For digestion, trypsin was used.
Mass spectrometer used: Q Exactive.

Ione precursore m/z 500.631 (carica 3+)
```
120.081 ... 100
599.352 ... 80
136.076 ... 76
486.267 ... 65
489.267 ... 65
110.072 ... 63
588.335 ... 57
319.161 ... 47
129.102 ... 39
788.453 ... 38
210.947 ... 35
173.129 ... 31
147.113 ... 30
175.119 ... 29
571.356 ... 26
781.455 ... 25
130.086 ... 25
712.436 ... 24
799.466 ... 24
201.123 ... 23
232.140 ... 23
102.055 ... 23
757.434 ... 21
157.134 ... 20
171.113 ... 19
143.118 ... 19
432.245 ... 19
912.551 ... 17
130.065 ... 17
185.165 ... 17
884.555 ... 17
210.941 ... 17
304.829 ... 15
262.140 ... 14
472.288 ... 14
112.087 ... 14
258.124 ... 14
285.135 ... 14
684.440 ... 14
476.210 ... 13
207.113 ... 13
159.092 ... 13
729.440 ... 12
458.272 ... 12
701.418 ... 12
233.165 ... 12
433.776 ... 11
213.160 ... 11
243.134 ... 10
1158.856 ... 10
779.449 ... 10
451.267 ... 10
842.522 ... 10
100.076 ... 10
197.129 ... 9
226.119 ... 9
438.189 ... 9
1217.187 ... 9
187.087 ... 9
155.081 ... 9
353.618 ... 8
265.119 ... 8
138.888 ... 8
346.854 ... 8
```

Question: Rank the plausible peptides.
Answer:
1. RVTELLSLVGLGDK: very high

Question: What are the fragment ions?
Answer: y1 at 147.11 | y2 at 262.14 | y3 at 319.16 | y4 at 432.25 | y5 at 489.27 | y6 at 588.34 | y7 at 701.42 | y8 at 788.45 | y9(2+) at 451.27 | b4 at 486.27 | b5 at 599.35 | b6 at 712.44 | b7 at 799.47 | b8 at 912.55 | y1-H2O at 129.10 | y1-NH3 at 130.09 | b2-NH3(2+) at 120.08 | b7-H2O at 781.46 | a4 at 458.27 | a5 at 571.36 | a6 at 684.44 | a8 at 884.56 | internal-GL-CO at 143.12 | internal-GL at 171.11 | internal-VT-CO at 173.13 | internal-LV-CO at 185.17 | internal-VT at 201.12 | internal-LV at 213.16 | internal-EL at 243.13 | immonium E at 102.06 | immonium R-NH3 at 112.09